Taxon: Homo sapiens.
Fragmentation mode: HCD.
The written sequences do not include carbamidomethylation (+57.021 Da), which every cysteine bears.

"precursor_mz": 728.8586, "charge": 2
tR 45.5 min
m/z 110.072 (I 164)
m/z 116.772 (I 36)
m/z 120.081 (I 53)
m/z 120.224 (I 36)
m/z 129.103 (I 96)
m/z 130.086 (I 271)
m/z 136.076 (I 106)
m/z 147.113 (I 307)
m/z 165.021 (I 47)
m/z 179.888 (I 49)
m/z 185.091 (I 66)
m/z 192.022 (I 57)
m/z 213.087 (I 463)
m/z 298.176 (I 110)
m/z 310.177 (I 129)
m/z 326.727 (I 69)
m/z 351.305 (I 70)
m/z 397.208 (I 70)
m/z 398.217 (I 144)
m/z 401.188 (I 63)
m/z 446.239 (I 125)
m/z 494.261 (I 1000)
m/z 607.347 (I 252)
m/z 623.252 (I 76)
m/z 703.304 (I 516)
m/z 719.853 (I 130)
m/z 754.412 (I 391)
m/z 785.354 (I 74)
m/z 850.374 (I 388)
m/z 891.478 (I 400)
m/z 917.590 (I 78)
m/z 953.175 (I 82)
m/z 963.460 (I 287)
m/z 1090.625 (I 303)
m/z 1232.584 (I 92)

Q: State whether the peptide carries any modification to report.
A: Yes, it is modified: cyclisation to pyroglutamate on the N-terminus.

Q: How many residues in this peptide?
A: The peptide has 12 residues.

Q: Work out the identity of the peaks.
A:
110.072 imm H
120.081 imm F
129.103 y(1)-H2O
130.086 y(1)-NH3
136.076 imm Y
147.113 y(1)
185.091 internal PS
213.087 a(2)
298.176 internal LPS
310.177 y(2)
397.208 y(3)
398.217 internal IHF
446.239 y(7)^2
494.261 y(4)
607.347 y(5)
703.304 b(6)
719.853 parent-H2O^2
754.412 y(6)
850.374 b(7)
891.478 y(7)
963.460 b(8)

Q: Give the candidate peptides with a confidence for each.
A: [Gln->pyro-Glu]-QEPDIHFLPSYK
How sure: high, 99%
Next best: -

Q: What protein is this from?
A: Phosphatidylinositol polyphosphate 5-phosphatase type IV (INPP5E, Q9NRR6), residues 524 to 535.

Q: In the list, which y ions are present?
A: y1, y2, y3, y4, y5, y6 and y7.